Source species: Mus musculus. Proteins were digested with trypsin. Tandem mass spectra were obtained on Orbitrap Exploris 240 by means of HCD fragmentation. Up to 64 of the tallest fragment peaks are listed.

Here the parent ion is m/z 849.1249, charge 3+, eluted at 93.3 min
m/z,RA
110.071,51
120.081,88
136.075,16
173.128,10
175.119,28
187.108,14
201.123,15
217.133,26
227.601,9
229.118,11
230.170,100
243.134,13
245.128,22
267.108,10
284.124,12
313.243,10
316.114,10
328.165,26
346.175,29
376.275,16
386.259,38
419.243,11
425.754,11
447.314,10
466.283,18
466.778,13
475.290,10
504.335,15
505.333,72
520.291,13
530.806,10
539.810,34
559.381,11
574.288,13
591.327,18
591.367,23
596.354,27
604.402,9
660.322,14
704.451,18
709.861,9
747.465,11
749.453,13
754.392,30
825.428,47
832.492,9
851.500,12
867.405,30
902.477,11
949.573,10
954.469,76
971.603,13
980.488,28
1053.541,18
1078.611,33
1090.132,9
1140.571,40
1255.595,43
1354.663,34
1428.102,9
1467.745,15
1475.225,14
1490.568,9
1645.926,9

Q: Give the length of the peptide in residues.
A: The peptide is 20 residues long.

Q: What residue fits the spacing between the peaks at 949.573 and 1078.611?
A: Peak-to-peak difference 129.038; matches glutamate (E), residue mass 129.043.

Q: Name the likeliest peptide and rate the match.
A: FK[+229.1629]PFTVEIVDSVEAYATMLR
Match probability: 99%

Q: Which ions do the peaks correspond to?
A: 120.081: F immonium | 136.075: Y immonium | 173.128: internal-TV-CO | 175.119: y1 | 187.108: internal-SV | 201.123: internal-TV | 217.133: internal-PF-CO | 229.118: internal-VE | 230.170: tag ion | 243.134: internal-EI | 245.128: internal-PF | 328.165: internal-PFT-H2O | 346.175: internal-PFT | 419.243: y3 | 425.754: b5 2+ | 466.283: b6-H2O 2+ | 466.778: b6-NH3 2+ | 475.290: b6 2+ | 505.333: b2 | 520.291: y4 | 530.806: b7-H2O 2+ | 539.810: b7 2+ | 574.288: internal-PFTVE | 591.327: y5 | 596.354: b8 2+ | 749.453: b4 | 754.392: y6 | 825.428: y7 | 832.492: b5-H2O | 949.573: b6 | 954.469: y8 | 1053.541: y9 | 1078.611: b7 | 1140.571: y10 | 1255.595: y11 | 1354.663: y12 | 1467.745: y13

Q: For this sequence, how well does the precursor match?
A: Calculated m/z 849.1240 implies an error of +1.1 ppm.

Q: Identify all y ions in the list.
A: y1, y3, y4, y5, y6, y7, y8, y9, y10, y11, y12 and y13.